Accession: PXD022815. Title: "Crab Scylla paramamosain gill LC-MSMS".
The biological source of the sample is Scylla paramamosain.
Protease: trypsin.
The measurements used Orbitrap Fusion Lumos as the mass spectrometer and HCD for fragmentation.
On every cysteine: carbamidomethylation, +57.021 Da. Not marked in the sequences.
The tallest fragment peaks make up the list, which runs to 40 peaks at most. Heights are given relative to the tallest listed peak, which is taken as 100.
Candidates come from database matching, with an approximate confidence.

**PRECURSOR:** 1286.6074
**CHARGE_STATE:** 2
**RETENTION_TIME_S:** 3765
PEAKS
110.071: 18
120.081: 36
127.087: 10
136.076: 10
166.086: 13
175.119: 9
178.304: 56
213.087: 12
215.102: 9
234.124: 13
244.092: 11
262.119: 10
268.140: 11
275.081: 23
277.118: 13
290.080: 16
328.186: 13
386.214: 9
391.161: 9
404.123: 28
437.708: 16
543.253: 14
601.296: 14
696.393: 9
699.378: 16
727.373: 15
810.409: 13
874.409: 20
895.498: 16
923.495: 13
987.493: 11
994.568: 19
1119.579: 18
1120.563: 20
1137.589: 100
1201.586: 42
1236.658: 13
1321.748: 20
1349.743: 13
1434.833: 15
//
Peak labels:
ion	m/z
y1	166.086
b4	543.253
b6	727.373
b7	874.409
b8	987.493
b10	1201.586
b10++	601.296
b2-NH3	268.140
b7-CH4SO	810.409
b8-CH4SO	923.495
b10-CH4SO	1137.589
b11-CH4SO	1236.658
b12-CH4SO	1349.743
a3	386.214
a6	699.378
internal-LVD	328.186
internal-ENF	391.161
internal-NCE	404.123
immonium F	120.081
Ranked matches:
1. QREEALM(+15.99)LVDVLLNCENFESF 0.90
PTMs: oxidation on M7 | Elemental formula: C111H174N28O38S2 | Theoretical neutral mass: 2571.1985 Da | Mass error: +0.7 ppm | Share of listed intensity explained: 54% | From protein: Tyrosinase copper-binding domain-containing protein (O3P69_004987, A0AAW0UCQ1) | Protein positions: 95-115 | Specificity: one end was not made by the enzyme | Order not fixed by the main ion series: Q1-E4, A5-L6, V9-D10, V11-S20